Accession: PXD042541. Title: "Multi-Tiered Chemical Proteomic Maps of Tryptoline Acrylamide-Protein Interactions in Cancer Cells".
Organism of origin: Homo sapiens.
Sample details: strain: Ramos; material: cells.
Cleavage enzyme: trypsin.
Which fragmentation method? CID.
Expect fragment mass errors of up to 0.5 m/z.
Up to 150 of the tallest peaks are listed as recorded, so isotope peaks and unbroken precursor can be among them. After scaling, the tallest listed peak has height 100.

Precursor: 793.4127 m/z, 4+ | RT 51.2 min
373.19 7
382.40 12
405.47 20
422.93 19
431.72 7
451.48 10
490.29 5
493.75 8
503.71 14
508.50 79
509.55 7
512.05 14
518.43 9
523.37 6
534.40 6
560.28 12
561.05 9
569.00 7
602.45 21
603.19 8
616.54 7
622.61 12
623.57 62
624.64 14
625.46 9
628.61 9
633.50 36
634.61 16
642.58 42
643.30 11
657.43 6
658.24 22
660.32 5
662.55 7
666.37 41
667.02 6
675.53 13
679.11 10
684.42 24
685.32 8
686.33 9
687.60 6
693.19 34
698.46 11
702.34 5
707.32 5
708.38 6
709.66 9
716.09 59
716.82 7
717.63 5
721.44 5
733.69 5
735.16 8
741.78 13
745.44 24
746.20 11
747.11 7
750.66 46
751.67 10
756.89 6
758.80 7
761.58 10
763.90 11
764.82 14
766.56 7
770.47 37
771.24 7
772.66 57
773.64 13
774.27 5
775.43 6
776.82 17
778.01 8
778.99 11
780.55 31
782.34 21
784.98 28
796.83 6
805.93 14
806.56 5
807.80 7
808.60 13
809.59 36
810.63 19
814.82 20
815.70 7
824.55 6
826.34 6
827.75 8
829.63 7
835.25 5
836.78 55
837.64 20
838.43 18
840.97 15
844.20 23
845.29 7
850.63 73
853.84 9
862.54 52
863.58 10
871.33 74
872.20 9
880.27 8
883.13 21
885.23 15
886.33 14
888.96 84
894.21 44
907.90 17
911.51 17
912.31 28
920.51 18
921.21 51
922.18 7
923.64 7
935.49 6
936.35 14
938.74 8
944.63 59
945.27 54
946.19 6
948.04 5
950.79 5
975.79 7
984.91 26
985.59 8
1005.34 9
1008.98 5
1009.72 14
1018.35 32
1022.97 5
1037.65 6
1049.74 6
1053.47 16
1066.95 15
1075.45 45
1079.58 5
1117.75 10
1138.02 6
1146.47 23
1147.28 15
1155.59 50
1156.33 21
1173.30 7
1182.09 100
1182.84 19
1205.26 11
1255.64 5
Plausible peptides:
#1 K(tmtpro)TQTVC(cam)NFTDGALVQHQEWDGK(tmtpro) (highly likely, 95%)
Monoisotopic mass: 3169.6112 Da
Mass error: +3.3 ppm
Bond coverage: 19 of 21
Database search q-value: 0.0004
Source protein: Fatty acid-binding protein 5 (FABP5, Q01469)
Measured neutral mass: 3169.622 Da
Stretches of unproven order: K1-T2, V14-Q15
Fragment assignments: y2 508.50 | b13^2 871.33 | y3 623.57 | y9^2 716.09 | y14^2 944.63 | y10^2 772.66 | y12^2 836.78 | b5 862.54 | b10^2 750.66 | y16^2 1075.45 | y13^2 894.21 | b8^2 642.58 | y4 809.59 | b9^2 693.19 | y15^2 1018.35 | b15^2 984.91 | b12^2 814.82 | a1 or y4^2 405.47 | y4 13C 810.63 | b14^2 or y5-H2O 920.51 | b16^2 1053.47 | y3 13C 624.64 | b6^2 512.05 | b4^2 382.40 | b11^2 778.99 | y1 451.48 | b5 13C 863.58 | y5 938.74 | b3 662.55 | y2 13C 509.55 | b2 534.40